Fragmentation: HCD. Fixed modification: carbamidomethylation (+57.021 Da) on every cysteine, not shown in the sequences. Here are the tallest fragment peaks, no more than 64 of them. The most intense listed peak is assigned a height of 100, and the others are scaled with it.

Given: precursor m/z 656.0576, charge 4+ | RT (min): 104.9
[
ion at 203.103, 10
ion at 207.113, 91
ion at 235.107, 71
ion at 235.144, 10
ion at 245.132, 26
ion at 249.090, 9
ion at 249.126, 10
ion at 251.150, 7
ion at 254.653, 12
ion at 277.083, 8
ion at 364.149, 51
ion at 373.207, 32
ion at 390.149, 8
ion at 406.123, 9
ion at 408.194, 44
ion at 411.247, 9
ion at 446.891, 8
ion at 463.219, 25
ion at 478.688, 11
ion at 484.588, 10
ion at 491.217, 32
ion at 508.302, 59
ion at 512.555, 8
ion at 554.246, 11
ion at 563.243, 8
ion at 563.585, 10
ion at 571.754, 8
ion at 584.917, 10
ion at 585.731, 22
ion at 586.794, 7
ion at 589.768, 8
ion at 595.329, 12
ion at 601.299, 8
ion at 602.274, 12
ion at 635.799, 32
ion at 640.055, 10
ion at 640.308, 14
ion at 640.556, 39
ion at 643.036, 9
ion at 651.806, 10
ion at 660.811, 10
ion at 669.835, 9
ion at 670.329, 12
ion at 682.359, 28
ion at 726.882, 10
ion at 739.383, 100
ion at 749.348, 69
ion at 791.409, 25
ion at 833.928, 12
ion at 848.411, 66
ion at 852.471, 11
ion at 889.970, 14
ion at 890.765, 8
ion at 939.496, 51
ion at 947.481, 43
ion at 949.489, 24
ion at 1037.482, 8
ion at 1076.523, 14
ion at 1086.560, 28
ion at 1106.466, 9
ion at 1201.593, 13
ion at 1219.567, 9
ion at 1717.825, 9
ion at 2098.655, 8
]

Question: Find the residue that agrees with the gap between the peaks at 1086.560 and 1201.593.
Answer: gap=115.033; residue=aspartate (D); residue mass=115.027

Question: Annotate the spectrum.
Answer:
m/z 739.383: y7
m/z 508.302: y4
m/z 939.496: y9
m/z 640.556: precursor-CH4SO⁴⁺ 13C2
m/z 1086.560: y10
m/z 682.359: y6
m/z 949.489: y17-H2O²⁺
m/z 585.731: b10²⁺
m/z 889.970: y16²⁺
m/z 640.308: precursor-CH4SO⁴⁺ 13C
m/z 1201.593: y11
m/z 254.653: y4²⁺
m/z 595.329: y5
m/z 852.471: y8
m/z 478.688: b8²⁺
m/z 640.055: precursor-CH4SO⁴⁺
m/z 484.588: y13³⁺
m/z 651.806: precursor-NH3⁴⁺
m/z 669.835: y12²⁺
m/z 411.247: y3
m/z 406.123: b3
m/z 1106.466: b10-CH4SO
m/z 249.090: a2
m/z 446.891: y12³⁺
m/z 277.083: b2
m/z 601.299: y11²⁺
m/z 512.555: b13³⁺

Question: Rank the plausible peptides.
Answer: M[Oxidation]EENEGHIVDIHDFSLGSSPHVR
ID confidence: 99%
Other contenders: none
Probable second peptide in the scan: SFEVVFNDPEK/2 at m/z 655.82, with b2 235.107, b3 364.149, y3 373.207, b4 463.219, y5 602.274, y6 749.348, y7 848.411, y8 947.481, y9 1076.523